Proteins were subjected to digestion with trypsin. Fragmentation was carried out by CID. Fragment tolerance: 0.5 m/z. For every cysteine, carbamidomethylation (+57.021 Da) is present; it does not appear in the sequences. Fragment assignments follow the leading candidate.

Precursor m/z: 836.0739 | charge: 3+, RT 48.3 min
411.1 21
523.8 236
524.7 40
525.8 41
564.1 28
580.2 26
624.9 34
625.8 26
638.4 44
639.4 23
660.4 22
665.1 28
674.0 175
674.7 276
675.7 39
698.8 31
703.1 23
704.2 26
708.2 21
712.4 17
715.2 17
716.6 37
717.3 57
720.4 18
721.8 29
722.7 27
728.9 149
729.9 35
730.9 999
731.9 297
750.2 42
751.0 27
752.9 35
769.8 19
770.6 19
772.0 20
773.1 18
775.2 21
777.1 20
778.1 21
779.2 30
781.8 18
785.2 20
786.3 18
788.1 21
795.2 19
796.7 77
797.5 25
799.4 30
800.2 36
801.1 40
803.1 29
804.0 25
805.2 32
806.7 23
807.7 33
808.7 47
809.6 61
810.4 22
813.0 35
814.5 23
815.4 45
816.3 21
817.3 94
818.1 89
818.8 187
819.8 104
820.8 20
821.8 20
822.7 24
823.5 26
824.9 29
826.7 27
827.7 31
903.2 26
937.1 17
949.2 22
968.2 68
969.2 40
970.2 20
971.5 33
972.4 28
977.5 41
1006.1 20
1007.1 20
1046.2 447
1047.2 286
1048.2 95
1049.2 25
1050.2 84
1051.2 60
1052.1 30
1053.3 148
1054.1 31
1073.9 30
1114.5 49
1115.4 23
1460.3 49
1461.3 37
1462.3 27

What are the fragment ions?
y(5)+ at 564.1; y(7)+ at 777.1; y(9)+ at 949.2; y(10)+ at 1046.2; y(10)++ at 523.8; y(11)++ at 580.2; y(14)++ at 728.9; y(15)++ at 785.2; b(9)+ at 1050.2; b(12)++ at 674.7; b(6)-H2O+ at 703.1; b(13)++ or y(20)+++ at 730.9; y(10)+ iso1 at 1047.2; b(9)+ iso1 at 1051.2

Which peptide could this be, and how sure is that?
SVEMHHESLPEALPGDNVGFNVK
ID confidence: 85%

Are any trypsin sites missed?
Count: 0.

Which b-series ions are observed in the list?
b9 and b12.

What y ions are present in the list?
y5, y7, y9, y10, y11, y14 and y15.